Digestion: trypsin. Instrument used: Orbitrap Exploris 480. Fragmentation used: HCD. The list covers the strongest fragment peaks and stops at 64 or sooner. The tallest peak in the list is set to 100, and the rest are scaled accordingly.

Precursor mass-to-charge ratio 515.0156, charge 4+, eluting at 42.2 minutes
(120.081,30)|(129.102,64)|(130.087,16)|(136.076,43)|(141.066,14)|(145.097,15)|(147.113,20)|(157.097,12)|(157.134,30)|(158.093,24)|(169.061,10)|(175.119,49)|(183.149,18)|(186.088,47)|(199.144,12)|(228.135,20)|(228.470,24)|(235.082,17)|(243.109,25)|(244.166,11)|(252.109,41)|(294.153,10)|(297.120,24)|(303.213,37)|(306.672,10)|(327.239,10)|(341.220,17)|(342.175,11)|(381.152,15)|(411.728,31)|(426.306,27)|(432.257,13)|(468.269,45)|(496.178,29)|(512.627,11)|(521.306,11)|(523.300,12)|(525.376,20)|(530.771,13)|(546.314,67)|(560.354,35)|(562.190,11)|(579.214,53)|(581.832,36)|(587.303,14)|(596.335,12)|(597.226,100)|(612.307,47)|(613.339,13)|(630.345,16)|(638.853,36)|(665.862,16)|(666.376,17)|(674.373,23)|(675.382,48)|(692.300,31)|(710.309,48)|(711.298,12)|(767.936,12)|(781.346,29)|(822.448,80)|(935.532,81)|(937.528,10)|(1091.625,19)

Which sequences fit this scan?
NHEDTLANAGVLFDKEKR - 99%

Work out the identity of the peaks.
immonium F = 120.081, GV-CO internal = 129.102, GV internal = 157.097, y1-NH3 = 158.093, y1 = 175.119, AN internal = 186.088, AGV internal = 228.135, b2-NH3 = 235.082, NAG internal = 243.109, b2 = 252.109, y2 = 303.213, AGVL internal = 341.220, NAGV internal = 342.175, b3 = 381.152, y6(2+) = 411.728, y3 = 432.257, y7(2+) = 468.269, b4 = 496.178, y9(2+) = 546.314, y4 = 560.354, b5-H2O = 579.214, y10(2+) = 581.832, b5 = 597.226, y11-NH3(2+) = 630.345, y11(2+) = 638.853, y12-NH3(2+) = 665.862, y12(2+) = 674.373, y5 = 675.382, b6-H2O = 692.300, b6 = 710.309, b7 = 781.346, y6 = 822.448, y7 = 935.532, y9 = 1091.625

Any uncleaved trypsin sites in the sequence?
2, namely after K15 and K17.

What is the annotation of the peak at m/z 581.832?
What appears at m/z 581.832 is y10(2+), namely the last 10 residues (AGVLFDKEKR), charge 2+.

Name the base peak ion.
m/z 597.226: b5, the first 5 residues (NHEDT), charge 1+.